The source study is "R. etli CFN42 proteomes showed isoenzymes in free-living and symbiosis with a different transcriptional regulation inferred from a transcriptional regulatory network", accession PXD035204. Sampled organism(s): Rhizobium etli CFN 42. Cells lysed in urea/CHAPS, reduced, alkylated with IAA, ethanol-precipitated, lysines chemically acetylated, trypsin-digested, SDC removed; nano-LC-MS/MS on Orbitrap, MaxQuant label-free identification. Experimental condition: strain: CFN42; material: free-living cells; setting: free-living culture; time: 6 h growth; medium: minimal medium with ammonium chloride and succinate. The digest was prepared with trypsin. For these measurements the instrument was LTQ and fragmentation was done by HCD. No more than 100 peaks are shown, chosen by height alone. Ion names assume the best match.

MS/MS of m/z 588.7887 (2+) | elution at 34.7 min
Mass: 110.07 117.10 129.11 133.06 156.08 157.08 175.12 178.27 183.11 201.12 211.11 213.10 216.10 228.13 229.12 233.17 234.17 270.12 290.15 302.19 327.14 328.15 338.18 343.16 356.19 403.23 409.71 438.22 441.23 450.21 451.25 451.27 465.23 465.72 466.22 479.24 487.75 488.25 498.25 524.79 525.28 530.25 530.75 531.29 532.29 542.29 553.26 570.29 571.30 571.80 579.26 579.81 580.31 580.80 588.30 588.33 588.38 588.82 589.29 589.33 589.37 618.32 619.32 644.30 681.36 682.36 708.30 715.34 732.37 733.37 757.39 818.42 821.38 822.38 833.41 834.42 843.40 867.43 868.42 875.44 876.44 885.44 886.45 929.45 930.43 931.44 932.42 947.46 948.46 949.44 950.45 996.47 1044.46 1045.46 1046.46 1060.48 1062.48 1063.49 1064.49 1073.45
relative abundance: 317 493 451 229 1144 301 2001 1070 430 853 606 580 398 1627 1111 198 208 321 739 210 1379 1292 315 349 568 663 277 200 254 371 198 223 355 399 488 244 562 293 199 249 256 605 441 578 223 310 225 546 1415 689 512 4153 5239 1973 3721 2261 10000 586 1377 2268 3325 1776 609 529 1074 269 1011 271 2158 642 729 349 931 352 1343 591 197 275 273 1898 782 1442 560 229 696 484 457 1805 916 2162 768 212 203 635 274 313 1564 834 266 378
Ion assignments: 175.12: y1 +R, 450.21: y3 +QM[+15.9949], 579.26: y4 +E, 708.30: y5 +E, 821.38: y6 +L, 949.44: y7 +Q, 228.13: b2 +VQ, 356.19: b3 +Q, 644.30: y5-CH4SO, 757.39: y6-CH4SO, 885.44: y7-CH4SO, 932.42: y7-NH3, 466.22: y7-H2O^2+, 1060.48: y8-NH3, 530.25: y8-H2O^2+, 211.11: b2-NH3, 338.18: b3-H2O, 451.27: b4-H2O, 580.31: b5-H2O, 530.75: y8-H2O^2+ isotope, 822.38: y6 isotope, 886.45: y7-CH4SO isotope, 950.45: y7 isotope
ID: VQQLEEQM[+15.9949]R
Assignment confidence: probable
PTMs: oxidation on M8 | Monoisotopic mass: 1175.5605 Da | Explained intensity: 24% | Bonds covered: 6 of 8 | Protein match: Cell division coordinator CpoB (cpoB, A0AAN1ELH0) | Species: Rhizobium etli | Measured neutral mass: 1175.563 Da
Likely also present: LDNTNSQIDR (2+), giving 229.12: b2, 290.15: y2, 343.16: b3, 403.23: y3, 531.29: y4, 618.32: y5, 732.37: y6, 833.41: y7, 947.46: y8, 1062.48: y9